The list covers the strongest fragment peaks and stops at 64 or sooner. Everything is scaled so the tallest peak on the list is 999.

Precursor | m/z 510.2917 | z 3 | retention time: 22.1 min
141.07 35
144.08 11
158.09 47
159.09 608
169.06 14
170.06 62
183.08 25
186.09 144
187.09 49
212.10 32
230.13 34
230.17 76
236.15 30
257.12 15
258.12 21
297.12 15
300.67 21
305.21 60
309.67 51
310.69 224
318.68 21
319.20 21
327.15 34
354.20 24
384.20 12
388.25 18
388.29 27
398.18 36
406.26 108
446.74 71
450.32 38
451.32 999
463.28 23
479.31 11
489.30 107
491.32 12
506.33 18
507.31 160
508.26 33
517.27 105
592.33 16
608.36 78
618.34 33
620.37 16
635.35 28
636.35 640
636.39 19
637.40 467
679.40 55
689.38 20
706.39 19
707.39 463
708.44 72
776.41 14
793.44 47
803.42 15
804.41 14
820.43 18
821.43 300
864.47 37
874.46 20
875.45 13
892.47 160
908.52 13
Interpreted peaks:
int AN-28	158.09
W immonium	159.09
int AN	186.09
int AW-28	230.13
int ANA	257.12
int AW	258.12
whole tag	305.21
y2-17^2	310.69
y2^2	319.20
b1	406.26
y1	451.32
a2	479.31
b2-18	489.30
b2	507.31
a3	608.36
b3-18	618.34
y2-17	620.37
b3	636.35
y2	637.40
a4	679.40
b4-18	689.38
b4	707.39
y3	708.44
a5	793.44
b5-18	803.42
b5-17	804.41
b5	821.43
a6	864.47
b6-18	874.46
b6-17	875.45
b6	892.47
Peptide: (+304.21)-TTEANAWK(+304.21) (99%)
Modifications: a TMTpro tag on the N-terminus and a TMTpro tag on K8
Monoisotopic mass: 1527.8542 Da
Explained intensity: 83%
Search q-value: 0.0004
Protein: Streptavidin (P22629)
Species: Streptomyces avidinii
Termini: one end was not made by the enzyme
Order not fixed by the main ion series: none

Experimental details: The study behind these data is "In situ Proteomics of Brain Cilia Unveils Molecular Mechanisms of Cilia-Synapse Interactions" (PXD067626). Sample species: Mus musculus. Conditions of this sample: extract: streptavidin-enriched biotinylated proteins; fraction: fraction 5. Peptides were produced with trypsin as the protease. Fragmented using HCD.